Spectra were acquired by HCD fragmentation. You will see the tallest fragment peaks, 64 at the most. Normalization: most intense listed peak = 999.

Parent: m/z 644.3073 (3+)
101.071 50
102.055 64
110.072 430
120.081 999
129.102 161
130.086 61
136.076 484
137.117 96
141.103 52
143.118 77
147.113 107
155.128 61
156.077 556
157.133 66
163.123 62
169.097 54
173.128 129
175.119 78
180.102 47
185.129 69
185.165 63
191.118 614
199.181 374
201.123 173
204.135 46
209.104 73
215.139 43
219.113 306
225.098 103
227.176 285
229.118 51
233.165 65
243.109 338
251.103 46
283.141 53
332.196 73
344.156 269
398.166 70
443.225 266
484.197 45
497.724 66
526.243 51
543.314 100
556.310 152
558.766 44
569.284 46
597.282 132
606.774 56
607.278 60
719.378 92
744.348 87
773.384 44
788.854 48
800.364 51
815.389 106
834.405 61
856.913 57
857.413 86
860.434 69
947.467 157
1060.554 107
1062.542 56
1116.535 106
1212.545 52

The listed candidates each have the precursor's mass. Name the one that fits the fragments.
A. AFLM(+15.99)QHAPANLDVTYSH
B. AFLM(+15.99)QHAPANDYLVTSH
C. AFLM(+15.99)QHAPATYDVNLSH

The peptide is AFLM(+15.99)QHAPANDYLVTSH (B).

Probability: 99%
Fragment annotation:
* 101.071 = Q immonium
* 110.072 = H immonium
* 120.081 = F immonium
* 136.076 = Y immonium
* 141.103 = int. AP-CO
* 156.077 = y1
* 169.097 = int. AP
* 173.128 = int. VT-CO
* 191.118 = a2
* 201.123 = int. VT
* 209.104 = int. HA
* 219.113 = b2
* 225.098 = y2-H2O
* 243.109 = y2
* 283.141 = int. PAN
* 332.196 = b3
* 344.156 = y3
* 398.166 = int. PAND
* 443.225 = y4
* 484.197 = int. M(+15.99)QHA
* 526.243 = int. LM(+15.99)QH
* 556.310 = y5
* 558.766 = y10++
* 606.774 = b11++
* 607.278 = b11++ iso1
* 719.378 = y6
* 744.348 = b6
* 800.364 = y14++
* 815.389 = b7
* 834.405 = y7
* 856.913 = y15++
* 857.413 = y15++ iso1
* 1116.535 = y10
* 1212.545 = b11